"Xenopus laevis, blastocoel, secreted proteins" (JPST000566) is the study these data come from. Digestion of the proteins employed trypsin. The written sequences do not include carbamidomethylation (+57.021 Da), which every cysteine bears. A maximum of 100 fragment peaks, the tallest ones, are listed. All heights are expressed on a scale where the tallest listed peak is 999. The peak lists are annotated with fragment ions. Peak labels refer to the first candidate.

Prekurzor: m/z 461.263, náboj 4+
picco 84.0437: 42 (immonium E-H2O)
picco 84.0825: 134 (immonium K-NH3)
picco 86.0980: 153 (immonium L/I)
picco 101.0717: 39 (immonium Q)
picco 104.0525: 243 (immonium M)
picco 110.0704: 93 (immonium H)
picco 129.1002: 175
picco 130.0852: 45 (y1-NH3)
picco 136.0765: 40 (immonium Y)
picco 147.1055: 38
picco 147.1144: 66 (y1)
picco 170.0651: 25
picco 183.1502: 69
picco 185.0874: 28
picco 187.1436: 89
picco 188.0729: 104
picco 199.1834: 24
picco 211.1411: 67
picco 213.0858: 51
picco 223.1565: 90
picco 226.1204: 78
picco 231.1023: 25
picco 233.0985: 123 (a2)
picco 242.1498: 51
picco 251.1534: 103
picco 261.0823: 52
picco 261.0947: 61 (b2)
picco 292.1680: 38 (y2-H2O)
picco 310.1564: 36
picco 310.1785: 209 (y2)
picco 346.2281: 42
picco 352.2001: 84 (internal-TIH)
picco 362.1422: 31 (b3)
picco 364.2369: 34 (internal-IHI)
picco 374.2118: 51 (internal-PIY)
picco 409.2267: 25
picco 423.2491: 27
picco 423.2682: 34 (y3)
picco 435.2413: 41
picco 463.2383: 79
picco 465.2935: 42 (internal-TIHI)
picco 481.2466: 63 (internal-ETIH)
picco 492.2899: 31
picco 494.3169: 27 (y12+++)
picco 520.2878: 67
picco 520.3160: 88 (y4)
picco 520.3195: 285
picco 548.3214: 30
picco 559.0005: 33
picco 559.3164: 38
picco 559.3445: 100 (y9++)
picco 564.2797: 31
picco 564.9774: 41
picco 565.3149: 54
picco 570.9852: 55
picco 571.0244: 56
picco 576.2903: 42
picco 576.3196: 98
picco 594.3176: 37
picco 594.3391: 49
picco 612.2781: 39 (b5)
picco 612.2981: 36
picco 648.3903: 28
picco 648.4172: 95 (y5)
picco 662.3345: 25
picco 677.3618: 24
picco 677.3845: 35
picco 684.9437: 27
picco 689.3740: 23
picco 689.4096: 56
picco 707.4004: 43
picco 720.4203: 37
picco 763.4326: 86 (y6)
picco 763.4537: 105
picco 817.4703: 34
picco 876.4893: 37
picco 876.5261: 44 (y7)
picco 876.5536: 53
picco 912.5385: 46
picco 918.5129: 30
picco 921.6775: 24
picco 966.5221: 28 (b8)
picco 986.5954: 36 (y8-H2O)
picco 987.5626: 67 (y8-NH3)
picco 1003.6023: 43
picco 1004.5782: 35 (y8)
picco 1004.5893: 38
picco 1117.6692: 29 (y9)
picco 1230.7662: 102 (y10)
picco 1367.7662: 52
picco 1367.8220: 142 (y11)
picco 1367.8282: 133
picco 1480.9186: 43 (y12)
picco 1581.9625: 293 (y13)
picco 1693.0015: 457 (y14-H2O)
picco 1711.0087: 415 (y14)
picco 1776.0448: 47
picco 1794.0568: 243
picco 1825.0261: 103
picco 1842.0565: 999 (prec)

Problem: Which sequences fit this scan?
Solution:
* METIHIIQLDKPIYK (prob. 0.99)